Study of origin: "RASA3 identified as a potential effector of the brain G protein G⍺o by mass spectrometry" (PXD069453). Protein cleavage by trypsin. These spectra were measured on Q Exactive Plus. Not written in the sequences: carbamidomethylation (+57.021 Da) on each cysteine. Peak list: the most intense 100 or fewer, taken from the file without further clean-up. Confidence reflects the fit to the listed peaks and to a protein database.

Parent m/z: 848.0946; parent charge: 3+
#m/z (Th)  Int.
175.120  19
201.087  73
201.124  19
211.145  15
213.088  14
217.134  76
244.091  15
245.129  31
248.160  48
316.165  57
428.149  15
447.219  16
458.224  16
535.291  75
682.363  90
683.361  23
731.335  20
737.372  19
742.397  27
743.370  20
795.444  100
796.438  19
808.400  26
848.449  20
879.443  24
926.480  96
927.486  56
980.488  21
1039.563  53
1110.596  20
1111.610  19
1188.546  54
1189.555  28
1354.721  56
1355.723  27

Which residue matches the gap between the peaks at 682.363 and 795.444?
The gap equals 113.081 and corresponds to leucine or isoleucine (L/I), which has a residue mass of 113.084.

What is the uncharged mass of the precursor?
In daltons, 2541.262, from (m/z − 1.00728) × 3.

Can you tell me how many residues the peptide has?
Length: 23 residues.

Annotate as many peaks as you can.
b2 201.087, internal VT 201.124, internal PL 211.145, internal PF-CO 217.134, internal NE 244.091, internal PF 245.129, y2 248.160, internal PFA 316.165, b5 458.224, y5 535.291, y6 682.363, y6 iso1 683.361, internal PLYNNE 731.335, y13 2+ 742.397, y7 795.444, y8 926.480, y8 iso1 927.486, y9 1039.563, y10 1110.596, b11 1188.546, b11 iso1 1189.555, y12 1354.721, y12 iso1 1355.723

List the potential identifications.
1. AELGSPLYNNEPFAIMLFGMVTK (99%)

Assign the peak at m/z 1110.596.
At m/z 1110.596 the ion is y10, which denotes the last 10 residues (AIMLFGMVTK), charge 1+.

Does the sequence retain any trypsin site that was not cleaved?
It has none.

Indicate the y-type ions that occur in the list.
y2, y5, y6, y7, y8, y9, y10, y12 and y13.

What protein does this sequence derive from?
Striatin-interacting protein 1 (Strip1, Q8C079), residues 250 to 272.